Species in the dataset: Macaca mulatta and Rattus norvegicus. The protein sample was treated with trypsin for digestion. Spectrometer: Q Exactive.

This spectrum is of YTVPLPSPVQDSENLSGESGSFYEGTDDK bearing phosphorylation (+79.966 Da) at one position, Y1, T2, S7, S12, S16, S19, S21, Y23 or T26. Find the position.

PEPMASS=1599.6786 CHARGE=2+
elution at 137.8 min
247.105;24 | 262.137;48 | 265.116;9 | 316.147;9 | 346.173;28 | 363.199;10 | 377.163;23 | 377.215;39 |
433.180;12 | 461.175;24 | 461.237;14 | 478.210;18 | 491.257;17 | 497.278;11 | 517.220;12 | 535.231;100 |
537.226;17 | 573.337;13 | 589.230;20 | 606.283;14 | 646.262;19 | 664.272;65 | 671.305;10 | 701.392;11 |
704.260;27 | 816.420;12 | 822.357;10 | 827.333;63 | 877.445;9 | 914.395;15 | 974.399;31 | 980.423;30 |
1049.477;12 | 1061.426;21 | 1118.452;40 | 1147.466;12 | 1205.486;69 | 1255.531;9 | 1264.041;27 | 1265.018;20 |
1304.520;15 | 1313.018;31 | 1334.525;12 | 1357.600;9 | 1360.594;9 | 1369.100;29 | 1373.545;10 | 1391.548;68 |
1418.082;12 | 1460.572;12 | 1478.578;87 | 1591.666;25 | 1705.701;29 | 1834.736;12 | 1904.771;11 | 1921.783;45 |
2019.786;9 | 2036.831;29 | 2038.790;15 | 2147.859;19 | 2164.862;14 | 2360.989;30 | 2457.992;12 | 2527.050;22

YTVPLPS(+79.97)PVQDSENLSGESGSFYEGTDDK, modified at S7. S7, not T2, is consistent with b_4 at 461.237, y_24^2 at 1313.018 and y_26^2 at 1418.082. What is seen for y_18 at 1921.783, y_20 at 2164.862 and y_22 at 2360.989 fits S7 and does not fit S12. Modification at S7 explains b_4 at 461.237, y_24^2 at 1313.018 and y_26^2 at 1418.082; modification at Y1 does not.

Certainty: very likely, 90%
Annotated peaks: 247.105 [b_2-H2O] | 262.137 [y_2] | 265.116 [b_2] | 346.173 [b_3-H2O] | 377.163 [y_3] | 461.175 [internal-PS(+79.97)PV] | 461.237 [b_4] | 478.210 [y_4] | 517.220 [y_5-H2O] | 535.231 [y_5] | 589.230 [internal-PS(+79.97)PVQ] | 646.262 [y_6-H2O] | 664.272 [y_6] | 704.260 [internal-PS(+79.97)PVQD] | 827.333 [y_7] | 974.399 [y_8] | 1061.426 [y_9] | 1118.452 [y_10] | 1205.486 [y_11] | 1313.018 [y_24^2] | 1334.525 [y_12] | 1369.100 [y_26-H3PO4^2] | 1373.545 [y_13-H2O] | 1391.548 [y_13] | 1418.082 [y_26^2] | 1460.572 [y_14-H2O] | 1478.578 [y_14] | 1591.666 [y_15] | 1705.701 [y_16] | 1834.736 [y_17] | 1921.783 [y_18] | 2019.786 [y_19-NH3] | 2164.862 [y_20] | 2360.989 [y_22] | 2527.050 [y_24-H3PO4]